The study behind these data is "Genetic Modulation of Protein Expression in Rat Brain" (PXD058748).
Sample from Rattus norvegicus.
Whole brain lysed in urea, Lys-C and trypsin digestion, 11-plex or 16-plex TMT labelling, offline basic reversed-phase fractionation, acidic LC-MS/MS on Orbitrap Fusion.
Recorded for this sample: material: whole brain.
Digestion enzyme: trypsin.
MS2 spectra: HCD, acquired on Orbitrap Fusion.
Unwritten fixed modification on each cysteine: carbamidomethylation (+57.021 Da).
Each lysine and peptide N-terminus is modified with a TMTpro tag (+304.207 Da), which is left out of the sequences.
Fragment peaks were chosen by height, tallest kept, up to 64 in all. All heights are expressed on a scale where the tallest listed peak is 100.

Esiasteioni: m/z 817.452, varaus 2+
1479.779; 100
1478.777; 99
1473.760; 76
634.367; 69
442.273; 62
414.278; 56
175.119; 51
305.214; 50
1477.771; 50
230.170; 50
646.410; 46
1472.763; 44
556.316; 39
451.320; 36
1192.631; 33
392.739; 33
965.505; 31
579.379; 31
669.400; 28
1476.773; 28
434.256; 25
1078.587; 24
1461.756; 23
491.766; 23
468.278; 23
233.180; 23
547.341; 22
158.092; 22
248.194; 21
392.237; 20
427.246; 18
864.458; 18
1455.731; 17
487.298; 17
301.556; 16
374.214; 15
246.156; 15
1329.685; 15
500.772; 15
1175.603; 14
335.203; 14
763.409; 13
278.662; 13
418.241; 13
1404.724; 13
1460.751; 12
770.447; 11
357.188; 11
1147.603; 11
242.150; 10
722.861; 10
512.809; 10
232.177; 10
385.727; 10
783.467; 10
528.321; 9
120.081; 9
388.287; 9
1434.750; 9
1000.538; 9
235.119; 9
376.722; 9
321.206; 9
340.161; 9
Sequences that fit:
* HNLTTEFLQAR (confidence 0.99)
Mods: only the fixed ones
Chemical formula: C66[13C]7H117N19[15N]2O21
Matched intensity: 41%
Bonds covered: 10 of 10
Protein match: Chloride channel protein (Clcn6, A6IU39)
Location: 852-862
Organism: Rattus norvegicus
Residues whose order the peaks leave open: none
Fragment ions:
ion	m/z
F immonium	120.081
y1-NH3	158.092
y1	175.119
y2	246.156
whole tag	305.214
y3-NH3	357.188
y3	374.214
a1	414.278
b5-H2O^2	427.246
b1	442.273
y4	487.298
b6-H2O^2	491.766
b6^2	500.772
a2	528.321
b2	556.316
y5	634.367
b3	669.400
y6	763.409
b4	770.447
y7	864.458
y8	965.505
b6	1000.538
y9	1078.587
b7	1147.603
y10-NH3	1175.603
y10	1192.631